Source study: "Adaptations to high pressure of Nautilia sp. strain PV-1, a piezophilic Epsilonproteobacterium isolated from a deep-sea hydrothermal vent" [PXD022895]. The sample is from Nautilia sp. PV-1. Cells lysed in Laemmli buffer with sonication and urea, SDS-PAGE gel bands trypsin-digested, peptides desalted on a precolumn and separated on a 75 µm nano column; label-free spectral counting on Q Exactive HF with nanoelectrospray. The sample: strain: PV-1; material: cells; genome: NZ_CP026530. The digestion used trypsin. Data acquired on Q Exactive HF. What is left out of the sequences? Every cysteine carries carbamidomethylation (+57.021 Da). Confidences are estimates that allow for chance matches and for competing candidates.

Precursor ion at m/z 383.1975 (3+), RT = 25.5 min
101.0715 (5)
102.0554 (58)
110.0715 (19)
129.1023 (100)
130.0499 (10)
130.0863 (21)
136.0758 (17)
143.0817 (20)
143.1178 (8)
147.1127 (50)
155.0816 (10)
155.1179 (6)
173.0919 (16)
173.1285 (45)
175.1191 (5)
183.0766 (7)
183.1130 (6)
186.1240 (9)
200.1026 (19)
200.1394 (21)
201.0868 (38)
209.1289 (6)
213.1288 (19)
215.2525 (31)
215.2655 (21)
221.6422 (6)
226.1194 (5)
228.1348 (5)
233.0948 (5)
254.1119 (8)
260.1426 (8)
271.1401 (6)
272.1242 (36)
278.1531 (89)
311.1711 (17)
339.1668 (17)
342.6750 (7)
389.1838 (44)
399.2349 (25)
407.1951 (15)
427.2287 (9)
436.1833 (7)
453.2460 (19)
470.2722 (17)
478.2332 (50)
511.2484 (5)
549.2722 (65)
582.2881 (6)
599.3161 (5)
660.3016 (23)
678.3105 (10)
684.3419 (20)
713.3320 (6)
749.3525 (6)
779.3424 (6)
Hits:
#1 AKAQAEAAEMK | 0.99
Modifications: none
Molecular formula: C47H82N14O17S
Backbone bonds with an ion: 8 of 10
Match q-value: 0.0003
Protein match: ATP synthase subunit b (atpF, B9L7Y2)
Measured neutral mass: 1146.571 Da
Order taken from the database: A1-K2, A3-Q4
Assignments: 129.1023 y1-H2O, 278.1531 y2, 549.2722 y5, 102.0554 imm E, 478.2332 y4, 147.1127 y1, 389.1838 y3-H2O, 201.0868 int. AE, 272.1242 int. AEA, 399.2349 b4, 660.3016 y6-H2O, 200.1394 b2, 130.0863 y1-NH3, 143.0817 int. AA, 453.2460 b5-NH3, 200.1026 int. AQ, 470.2722 b5, 173.0919 int. AE-CO, 407.1951 y3, 678.3105 y6, 254.1119 int. AEA-H2O, 260.1426 y2-H2O, 183.0766 int. AE-H2O, 271.1401 int. AQA, 183.1130 b2-NH3, 582.2881 b6-NH3, 749.3525 y7, 599.3161 b6, 101.0715 imm Q